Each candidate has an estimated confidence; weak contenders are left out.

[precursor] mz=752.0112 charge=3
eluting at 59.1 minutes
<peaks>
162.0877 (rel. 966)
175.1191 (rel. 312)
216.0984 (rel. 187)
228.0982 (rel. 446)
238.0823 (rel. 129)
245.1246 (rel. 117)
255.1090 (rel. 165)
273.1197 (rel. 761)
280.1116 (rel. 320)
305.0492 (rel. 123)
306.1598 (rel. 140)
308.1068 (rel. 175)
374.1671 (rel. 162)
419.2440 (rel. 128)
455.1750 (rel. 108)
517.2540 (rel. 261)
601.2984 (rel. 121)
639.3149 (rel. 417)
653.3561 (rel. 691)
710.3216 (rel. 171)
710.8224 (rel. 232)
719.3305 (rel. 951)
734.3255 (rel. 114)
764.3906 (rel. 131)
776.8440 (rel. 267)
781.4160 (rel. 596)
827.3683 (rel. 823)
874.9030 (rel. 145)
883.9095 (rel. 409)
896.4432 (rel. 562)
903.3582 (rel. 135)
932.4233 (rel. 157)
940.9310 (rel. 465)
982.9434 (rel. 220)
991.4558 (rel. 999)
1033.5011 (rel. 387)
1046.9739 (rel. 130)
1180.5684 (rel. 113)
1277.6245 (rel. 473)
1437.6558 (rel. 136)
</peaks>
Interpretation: [+57.0215]-SQTNLTDC[+57.0215]PFHDQPHLMR (likely)
Neutral mass: 2253.012 Da
Annotated peaks: y1 = 175.1191, TN internal = 216.0984, a2 = 245.1246, b2-H2O = 255.1090, b2 = 273.1197, y2 = 306.1598, b3 = 374.1671, y3 = 419.2440, y8++ = 517.2540, b5 = 601.2984, y10++ = 639.3149, y5 = 653.3561, y11-H2O++ = 710.3216, y11-NH3++ = 710.8224, y11++ = 719.3305, y6-NH3 = 764.3906, y12++ = 776.8440, y6 = 781.4160, y13++ = 827.3683, y14-H2O++ = 874.9030, y14++ = 883.9095, y7 = 896.4432, y15-NH3++ = 932.4233, y15++ = 940.9310, y16-NH3++ = 982.9434, y16++ = 991.4558, y8 = 1033.5011, y17-NH3++ = 1046.9739, y9 = 1180.5684, y10 = 1277.6245, y11 = 1437.6558

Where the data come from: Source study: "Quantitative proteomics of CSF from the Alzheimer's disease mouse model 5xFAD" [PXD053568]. Taxonomy: Mus musculus. The sample: material: cerebrospinal fluid. enzyme=trypsin. Measured on Q Exactive HF (HCD).